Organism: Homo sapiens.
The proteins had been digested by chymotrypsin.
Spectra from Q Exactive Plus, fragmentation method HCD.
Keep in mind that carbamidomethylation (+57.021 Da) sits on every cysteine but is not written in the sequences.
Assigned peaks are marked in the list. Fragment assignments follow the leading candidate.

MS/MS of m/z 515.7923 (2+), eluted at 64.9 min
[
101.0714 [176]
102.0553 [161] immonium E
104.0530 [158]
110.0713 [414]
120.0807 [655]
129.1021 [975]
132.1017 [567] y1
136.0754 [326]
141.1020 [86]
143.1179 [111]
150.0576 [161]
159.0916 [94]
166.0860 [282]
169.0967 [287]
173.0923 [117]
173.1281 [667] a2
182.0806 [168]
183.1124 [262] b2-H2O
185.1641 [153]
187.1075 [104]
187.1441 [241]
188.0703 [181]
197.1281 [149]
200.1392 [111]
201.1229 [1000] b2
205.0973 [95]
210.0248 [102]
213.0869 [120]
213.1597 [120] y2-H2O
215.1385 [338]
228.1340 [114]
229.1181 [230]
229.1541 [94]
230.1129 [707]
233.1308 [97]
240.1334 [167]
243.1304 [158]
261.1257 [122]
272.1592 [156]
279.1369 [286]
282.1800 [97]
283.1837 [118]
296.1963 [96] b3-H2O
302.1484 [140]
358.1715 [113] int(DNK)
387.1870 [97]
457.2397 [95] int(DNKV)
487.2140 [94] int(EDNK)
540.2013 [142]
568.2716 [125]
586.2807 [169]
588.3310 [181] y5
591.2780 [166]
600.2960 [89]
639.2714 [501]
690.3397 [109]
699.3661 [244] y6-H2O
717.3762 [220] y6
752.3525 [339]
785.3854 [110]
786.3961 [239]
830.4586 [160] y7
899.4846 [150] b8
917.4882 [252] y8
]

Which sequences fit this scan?
1. ISIEDNKVL, fairly high

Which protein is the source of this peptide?
Mitochondrial tRNA-specific 2-thiouridylase 1 (TRMU, O75648), residues 245 to 253.